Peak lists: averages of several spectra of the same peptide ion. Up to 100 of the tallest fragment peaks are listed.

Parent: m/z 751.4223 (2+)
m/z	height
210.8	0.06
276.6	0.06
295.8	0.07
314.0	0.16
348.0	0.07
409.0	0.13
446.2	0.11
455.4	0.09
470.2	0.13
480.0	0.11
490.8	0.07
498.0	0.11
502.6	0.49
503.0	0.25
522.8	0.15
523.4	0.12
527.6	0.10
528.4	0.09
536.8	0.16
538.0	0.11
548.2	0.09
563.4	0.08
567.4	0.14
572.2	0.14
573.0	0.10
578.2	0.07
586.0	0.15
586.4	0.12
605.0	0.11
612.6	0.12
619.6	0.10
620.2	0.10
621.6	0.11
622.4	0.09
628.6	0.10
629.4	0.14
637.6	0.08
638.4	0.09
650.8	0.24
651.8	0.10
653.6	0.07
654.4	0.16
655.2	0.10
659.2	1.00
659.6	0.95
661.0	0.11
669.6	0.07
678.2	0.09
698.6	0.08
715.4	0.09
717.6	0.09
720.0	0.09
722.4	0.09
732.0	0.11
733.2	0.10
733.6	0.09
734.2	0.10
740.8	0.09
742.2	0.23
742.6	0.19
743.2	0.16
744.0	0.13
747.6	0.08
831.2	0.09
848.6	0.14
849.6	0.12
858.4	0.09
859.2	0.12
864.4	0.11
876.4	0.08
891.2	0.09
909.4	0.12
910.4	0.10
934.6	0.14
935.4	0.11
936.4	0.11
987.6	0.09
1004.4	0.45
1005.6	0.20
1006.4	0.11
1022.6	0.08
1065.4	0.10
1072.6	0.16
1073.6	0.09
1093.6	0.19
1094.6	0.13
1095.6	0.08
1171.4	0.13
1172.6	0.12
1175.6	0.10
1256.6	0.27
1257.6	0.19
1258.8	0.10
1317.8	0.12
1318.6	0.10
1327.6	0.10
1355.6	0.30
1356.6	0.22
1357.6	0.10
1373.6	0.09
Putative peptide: ALPTDRPLASAYVK
Confidence: 0.99
Modified residues: none
Calculated monoisotopic mass: 1500.8300 Da
Matched intensity: 33%
Fragment ions:
470.2	a5
502.6	y9²⁺
567.4	y5
638.4	y6
654.4	b6
659.2	y12²⁺
742.6	precursor-H2O²⁺
848.6	y8
864.4	b8
987.6	y9-NH3
1004.4	y9
1005.6	y9 iso1
1022.6	b10
1093.6	b11
1094.6	b11 iso1
1256.6	b12
1257.6	b12 iso1
1317.8	y12
1355.6	b13
1356.6	b13 iso1

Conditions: Biological source: Danio rerio. Peptide fragmentation: CID. MS2 resolution: low (0.5 m/z tolerance).